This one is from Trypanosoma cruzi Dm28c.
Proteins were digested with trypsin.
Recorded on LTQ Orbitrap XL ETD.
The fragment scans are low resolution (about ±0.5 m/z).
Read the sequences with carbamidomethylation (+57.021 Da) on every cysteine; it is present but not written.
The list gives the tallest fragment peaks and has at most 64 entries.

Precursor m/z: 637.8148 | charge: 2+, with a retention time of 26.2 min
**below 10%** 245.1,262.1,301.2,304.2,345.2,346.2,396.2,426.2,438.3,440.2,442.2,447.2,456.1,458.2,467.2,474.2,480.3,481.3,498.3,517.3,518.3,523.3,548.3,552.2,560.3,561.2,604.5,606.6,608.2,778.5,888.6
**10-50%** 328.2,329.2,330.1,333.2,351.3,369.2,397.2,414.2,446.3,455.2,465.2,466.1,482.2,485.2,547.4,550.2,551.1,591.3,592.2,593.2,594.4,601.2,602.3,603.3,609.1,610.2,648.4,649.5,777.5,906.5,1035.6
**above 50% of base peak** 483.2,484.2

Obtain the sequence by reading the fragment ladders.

The precursor appears at m/z 637.8148 with charge 2+; its neutral mass is 1273.615 Da.

With water plus a proton (19.018) as the starting point, the y ladder from the C-terminus reads:
y2 262.1: +243.1 = a gap that may be D + K/Q, or E + N, or G + W, or R + S (this step gives no order)
y3 333.2: +71.1 = A
y4 446.3: +113.1 = L/I
y5 547.4: +101.1 = T
y6 648.4: +101.0 = T
y7 777.5: +129.1 = E
y8 906.5: +129.0 = E
y9 1035.6: +129.1 = E
Intact peptide (MH+) less the final y ion: 239.0 = a gap, left open

We read the b series from the N-terminus, starting from a proton (1.007):
b? 369.2: +368.2 = a gap, left open
b? 498.3: +129.1 = E

These singly charged ions give only part of the sequence: <239.0>EEETTLA<243.1>. Leu and Ile weigh the same, so both are written L.

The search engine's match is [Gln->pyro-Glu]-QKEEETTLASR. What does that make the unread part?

The gap of 239.0 is [Gln->pyro-Glu]-QK, calculated 239.127.
The gap of 243.1 is SR, calculated 243.133.
Whole peptide: calculated 1273.615 Da, measured 1273.615.

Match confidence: 99%
Peak assignments:
m/z 262.1: y_2+
m/z 333.2: y_3+
m/z 446.3: y_4+
m/z 547.4: y_5+
m/z 648.4: y_6+
m/z 777.5: y_7+
m/z 906.5: y_8+
m/z 1035.6: y_9+
m/z 518.3: y_9++
m/z 369.2: b_3+
m/z 498.3: b_4+
m/z 551.1: b_10++
m/z 245.1: y_2-NH3+
m/z 888.6: y_8-H2O+
m/z 351.3: b_3-H2O+
m/z 480.3: b_4-H2O+
m/z 481.3: b_4-NH3+
m/z 447.2: y_4+ isotope
m/z 548.3: y_5+ isotope
m/z 649.5: y_6+ isotope
m/z 778.5: y_7+ isotope